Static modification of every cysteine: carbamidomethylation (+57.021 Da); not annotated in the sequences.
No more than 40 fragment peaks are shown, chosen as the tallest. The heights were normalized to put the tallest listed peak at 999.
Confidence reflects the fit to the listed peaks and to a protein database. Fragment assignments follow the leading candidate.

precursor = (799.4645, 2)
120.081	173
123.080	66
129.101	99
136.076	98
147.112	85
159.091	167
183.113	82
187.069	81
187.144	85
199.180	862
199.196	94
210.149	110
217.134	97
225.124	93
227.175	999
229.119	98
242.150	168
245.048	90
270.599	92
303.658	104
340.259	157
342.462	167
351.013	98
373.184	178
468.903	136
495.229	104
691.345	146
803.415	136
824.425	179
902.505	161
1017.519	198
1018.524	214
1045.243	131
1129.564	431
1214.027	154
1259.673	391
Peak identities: 147.112 = y1 +K, 803.415 = y6, 902.505 = y7 +V, 1017.519 = y8 +D, 227.175 = b2 +LI, 340.259 = b3 +L, 129.101 = y1-H2O, 199.180 = a2, 229.119 = internal-LD, 242.150 = internal-LQ, 159.091 = imm. W, 1018.524 = y8 isotope
First choice: LILLQDVLDEWLK [0.99]
Chemical formula: C76H124N16O21; Monoisotopic mass: 1596.9127 Da; Precursor mass error: +1.1 ppm; Matched intensity: 50%; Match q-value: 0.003; Source protein: DNAH (MEDL_32794, A0A8S3SBX2); Taxon: Mytilus edulis; Neutral mass: 1596.914 Da; Order taken from the database: L4-Q5, L8-L12

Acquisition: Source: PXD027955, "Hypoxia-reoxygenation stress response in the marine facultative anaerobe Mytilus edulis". Species of origin: Mytilus edulis. Conditions of this sample: material: digestive gland mitochondria; extract: phosphoprotein enrichment; treatment: normoxic control. Enzymatic digestion was performed using trypsin. The instrument used was Q Exactive.